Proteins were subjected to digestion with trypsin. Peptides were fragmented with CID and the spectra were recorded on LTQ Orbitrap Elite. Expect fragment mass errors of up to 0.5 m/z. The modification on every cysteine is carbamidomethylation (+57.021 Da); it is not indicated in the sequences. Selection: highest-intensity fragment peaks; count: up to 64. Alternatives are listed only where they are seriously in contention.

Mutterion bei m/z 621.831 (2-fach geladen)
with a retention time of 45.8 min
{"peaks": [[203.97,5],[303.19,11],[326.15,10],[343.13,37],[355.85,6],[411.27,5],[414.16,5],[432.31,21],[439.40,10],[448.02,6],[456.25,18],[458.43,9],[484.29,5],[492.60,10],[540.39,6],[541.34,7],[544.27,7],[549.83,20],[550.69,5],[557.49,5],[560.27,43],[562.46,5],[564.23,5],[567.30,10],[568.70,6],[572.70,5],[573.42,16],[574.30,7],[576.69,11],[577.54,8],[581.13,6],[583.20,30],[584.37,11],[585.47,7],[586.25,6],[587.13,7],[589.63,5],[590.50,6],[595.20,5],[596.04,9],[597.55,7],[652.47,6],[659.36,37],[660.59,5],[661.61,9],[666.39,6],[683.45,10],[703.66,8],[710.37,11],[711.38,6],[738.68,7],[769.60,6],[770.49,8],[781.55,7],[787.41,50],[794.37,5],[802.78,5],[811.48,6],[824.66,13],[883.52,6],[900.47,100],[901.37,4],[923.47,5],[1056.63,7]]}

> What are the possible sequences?
WK(fo)LQVQEQR, good

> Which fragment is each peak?
303.19 = y2, 432.31 = y3, 560.27 = y4, 659.36 = y5, 787.41 = y6, 900.47 = y7, 1056.63 = y8, 343.13 = b2, 456.25 = b3, 584.37 = b4, 683.45 = b5, 811.48 = b6, 414.16 = y3-18, 883.52 = y7-17, 326.15 = b2-17, 567.30 = b4-17, 666.39 = b5-17, 794.37 = b6-17, 923.47 = b7-17, 901.37 = y7 13C

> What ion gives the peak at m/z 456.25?
m/z 456.25: b3, the first 3 residues (WKL), charge 1+.

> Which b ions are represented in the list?
b2, b3, b4, b5 and b6.

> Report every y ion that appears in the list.
y2, y3, y4, y5, y6, y7 and y8.

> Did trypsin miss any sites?
Zero.